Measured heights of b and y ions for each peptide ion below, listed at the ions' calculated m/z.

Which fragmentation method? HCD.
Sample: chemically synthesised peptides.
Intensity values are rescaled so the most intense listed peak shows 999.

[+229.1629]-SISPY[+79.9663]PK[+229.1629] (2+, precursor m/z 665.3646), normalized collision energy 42
m/z = 473.328, i = 999, annotation = y2
m/z = 317.202, i = 759, annotation = b1
m/z = 517.318, i = 480, annotation = b3
m/z = 430.286, i = 440, annotation = b2
m/z = 813.411, i = 290, annotation = y4
m/z = 376.276, i = 210, annotation = y1
m/z = 900.443, i = 110, annotation = y5
m/z = 407.209, i = 70, annotation = y4++
m/z = 716.358, i = 60, annotation = y3
m/z = 857.401, i = 60, annotation = b5

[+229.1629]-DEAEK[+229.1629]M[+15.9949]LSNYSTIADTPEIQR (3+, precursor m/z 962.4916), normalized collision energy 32
m/z = 743.405, i = 999, annotation = y6
m/z = 929.469, i = 411, annotation = y8
m/z = 345.197, i = 235, annotation = b1
m/z = 642.357, i = 235, annotation = y5
m/z = 175.119, i = 176, annotation = y1
m/z = 416.262, i = 176, annotation = y3
m/z = 746.890, i = 176, annotation = b9++
m/z = 858.432, i = 176, annotation = y7
m/z = 922.461, i = 176, annotation = b12++
m/z = 1072.035, i = 176, annotation = b15++
m/z = 1230.632, i = 176, annotation = y11
m/z = 474.240, i = 118, annotation = b2
m/z = 516.292, i = 118, annotation = b5++
m/z = 589.810, i = 118, annotation = b6++
m/z = 674.319, i = 118, annotation = b4
m/z = 828.421, i = 118, annotation = b10++
m/z = 871.937, i = 118, annotation = b11++
m/z = 979.003, i = 118, annotation = b13++
m/z = 1042.553, i = 118, annotation = y9
m/z = 1143.600, i = 118, annotation = y10
m/z = 545.277, i = 59, annotation = b3
m/z = 646.352, i = 59, annotation = b7++
m/z = 1507.739, i = 59, annotation = y13

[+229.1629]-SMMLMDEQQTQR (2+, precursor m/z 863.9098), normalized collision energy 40
m/z = 317.202, i = 999, annotation = b1
m/z = 789.385, i = 779, annotation = y6
m/z = 579.283, i = 749, annotation = b3
m/z = 692.367, i = 659, annotation = b4
m/z = 448.243, i = 649, annotation = b2
m/z = 175.119, i = 500, annotation = y1
m/z = 938.435, i = 460, annotation = b6
m/z = 660.342, i = 250, annotation = y5
m/z = 823.408, i = 160, annotation = b5
m/z = 1067.477, i = 160, annotation = b7
m/z = 303.178, i = 130, annotation = y2
m/z = 404.225, i = 110, annotation = y3
m/z = 904.412, i = 110, annotation = y7
m/z = 1035.452, i = 100, annotation = y8
m/z = 532.284, i = 80, annotation = y4
m/z = 1279.577, i = 80, annotation = y10
m/z = 1148.536, i = 70, annotation = y9
m/z = 1195.536, i = 50, annotation = b8

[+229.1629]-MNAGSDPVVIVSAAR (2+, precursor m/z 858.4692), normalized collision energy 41
m/z = 911.567, i = 999, annotation = y9
m/z = 805.371, i = 659, annotation = b6
m/z = 175.119, i = 370, annotation = y1
m/z = 475.254, i = 280, annotation = b2
m/z = 361.211, i = 250, annotation = b1
m/z = 1001.492, i = 190, annotation = b8
m/z = 546.291, i = 110, annotation = b3
m/z = 503.294, i = 100, annotation = y5
m/z = 603.312, i = 90, annotation = b4
m/z = 404.225, i = 80, annotation = y4
m/z = 690.344, i = 80, annotation = b5
m/z = 1100.561, i = 80, annotation = b9
m/z = 616.378, i = 70, annotation = y6
m/z = 715.446, i = 60, annotation = y7
m/z = 317.193, i = 50, annotation = y3
m/z = 246.156, i = 40, annotation = y2
m/z = 902.424, i = 40, annotation = b7
m/z = 1170.648, i = 30, annotation = y12
m/z = 1241.685, i = 30, annotation = y13
m/z = 1355.728, i = 30, annotation = y14
m/z = 1213.645, i = 20, annotation = b10
m/z = 814.515, i = 10, annotation = y8
m/z = 1026.594, i = 10, annotation = y10

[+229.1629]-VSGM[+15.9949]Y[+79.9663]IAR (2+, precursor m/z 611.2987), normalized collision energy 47
m/z = 175.119, i = 999, annotation = y1
m/z = 329.239, i = 420, annotation = b1
m/z = 473.292, i = 270, annotation = b3
m/z = 246.156, i = 190, annotation = y2
m/z = 416.271, i = 150, annotation = b2
m/z = 602.270, i = 110, annotation = y4
m/z = 620.328, i = 100, annotation = b4
m/z = 359.240, i = 90, annotation = y3
m/z = 863.357, i = 10, annotation = b5

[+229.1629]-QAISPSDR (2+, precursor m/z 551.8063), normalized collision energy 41
m/z = 175.119, i = 999, annotation = y1
m/z = 429.266, i = 390, annotation = b2
m/z = 358.229, i = 300, annotation = b1
m/z = 542.350, i = 290, annotation = b3
m/z = 629.382, i = 270, annotation = b4
m/z = 745.384, i = 160, annotation = y7
m/z = 474.231, i = 120, annotation = y4
m/z = 674.347, i = 110, annotation = y6
m/z = 928.494, i = 110, annotation = b7
m/z = 561.263, i = 90, annotation = y5

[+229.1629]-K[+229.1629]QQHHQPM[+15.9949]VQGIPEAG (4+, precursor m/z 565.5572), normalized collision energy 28
m/z = 591.991, i = 999, annotation = b11+++
m/z = 629.686, i = 440, annotation = b12+++
m/z = 373.172, i = 310, annotation = y4
m/z = 623.364, i = 220, annotation = b6++
m/z = 572.984, i = 190, annotation = b10+++
m/z = 147.076, i = 120, annotation = y2
m/z = 887.483, i = 120, annotation = b11++
m/z = 497.275, i = 90, annotation = b8+++
m/z = 530.298, i = 80, annotation = b9+++
m/z = 944.025, i = 70, annotation = b12++
m/z = 705.051, i = 60, annotation = b14+++
m/z = 559.335, i = 50, annotation = b5++
m/z = 794.943, i = 40, annotation = b9++
m/z = 415.912, i = 20, annotation = b6+++
m/z = 490.806, i = 20, annotation = b4++
m/z = 745.409, i = 20, annotation = b8++
m/z = 858.972, i = 20, annotation = b10++
m/z = 276.119, i = 10, annotation = y3
m/z = 448.263, i = 10, annotation = b7+++

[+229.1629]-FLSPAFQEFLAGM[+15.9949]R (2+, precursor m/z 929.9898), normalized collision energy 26
m/z = 577.355, i = 999, annotation = b3
m/z = 490.323, i = 669, annotation = b2
m/z = 377.239, i = 549, annotation = b1
m/z = 1282.625, i = 370, annotation = y11
m/z = 1369.657, i = 200, annotation = y12
m/z = 175.119, i = 160, annotation = y1
m/z = 1482.741, i = 150, annotation = y13
m/z = 710.365, i = 140, annotation = y6
m/z = 1149.614, i = 140, annotation = b8
m/z = 892.513, i = 110, annotation = b6
m/z = 745.445, i = 90, annotation = b5
m/z = 379.176, i = 70, annotation = y3
m/z = 1409.767, i = 70, annotation = b10
m/z = 1480.804, i = 70, annotation = b11
m/z = 450.213, i = 60, annotation = y4
m/z = 1020.572, i = 60, annotation = b7
m/z = 1114.535, i = 40, annotation = y9
m/z = 563.297, i = 30, annotation = y5
m/z = 641.816, i = 30, annotation = y11++
m/z = 839.408, i = 30, annotation = y7
m/z = 1185.572, i = 20, annotation = y10
m/z = 1537.825, i = 20, annotation = b12
m/z = 1684.861, i = 20, annotation = b13

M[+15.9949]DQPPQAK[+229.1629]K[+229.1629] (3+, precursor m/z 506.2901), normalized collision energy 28
m/z = 563.871, i = 999, annotation = y6++
m/z = 515.345, i = 220, annotation = y5++
m/z = 391.128, i = 170, annotation = b3
m/z = 263.070, i = 60, annotation = b2
m/z = 402.789, i = 30, annotation = y3++
m/z = 627.900, i = 30, annotation = y7++
m/z = 367.270, i = 20, annotation = y2++
m/z = 466.818, i = 20, annotation = y4++
m/z = 685.414, i = 20, annotation = y8++

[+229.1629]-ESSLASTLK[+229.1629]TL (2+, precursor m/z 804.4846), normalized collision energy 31
m/z = 688.414, i = 999, annotation = b9++
m/z = 738.937, i = 619, annotation = b10++
m/z = 359.213, i = 430, annotation = b1
m/z = 717.398, i = 330, annotation = b5
m/z = 646.361, i = 280, annotation = b4
m/z = 891.571, i = 280, annotation = y6
m/z = 590.407, i = 250, annotation = y3
m/z = 962.608, i = 250, annotation = y7
m/z = 533.277, i = 200, annotation = b3
m/z = 1249.756, i = 170, annotation = y10
m/z = 446.245, i = 150, annotation = b2
m/z = 703.492, i = 130, annotation = y4
m/z = 905.478, i = 100, annotation = b7
m/z = 1018.562, i = 100, annotation = b8
m/z = 1075.692, i = 80, annotation = y8
m/z = 1162.724, i = 80, annotation = y9

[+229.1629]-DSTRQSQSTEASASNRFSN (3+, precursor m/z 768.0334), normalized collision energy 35
m/z = 675.328, i = 999, annotation = b10++
m/z = 754.363, i = 856, annotation = b12++
m/z = 345.197, i = 714, annotation = b1
m/z = 710.847, i = 571, annotation = b11++
m/z = 724.337, i = 571, annotation = y6
m/z = 789.881, i = 571, annotation = b13++
m/z = 882.406, i = 428, annotation = y8
m/z = 953.444, i = 428, annotation = y9
m/z = 979.452, i = 428, annotation = y18++
m/z = 220.093, i = 285, annotation = y2
m/z = 795.374, i = 285, annotation = y7
m/z = 833.398, i = 285, annotation = b14++
m/z = 890.419, i = 285, annotation = b15++
m/z = 409.222, i = 143, annotation = b5++
m/z = 516.767, i = 143, annotation = b7++
m/z = 533.277, i = 143, annotation = b3
m/z = 560.283, i = 143, annotation = b8++
m/z = 610.807, i = 143, annotation = b9++
m/z = 1082.486, i = 143, annotation = y10
m/z = 1270.566, i = 143, annotation = y12

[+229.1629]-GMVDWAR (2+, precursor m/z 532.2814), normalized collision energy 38
m/z = 632.328, i = 999, annotation = b4
m/z = 432.235, i = 799, annotation = y3
m/z = 175.119, i = 500, annotation = y1
m/z = 418.232, i = 170, annotation = b2
m/z = 517.301, i = 120, annotation = b3
m/z = 818.407, i = 110, annotation = b5
m/z = 287.192, i = 70, annotation = b1
m/z = 889.444, i = 70, annotation = b6
m/z = 246.156, i = 40, annotation = y2
m/z = 547.262, i = 30, annotation = y4
m/z = 646.331, i = 30, annotation = y5
m/z = 777.371, i = 20, annotation = y6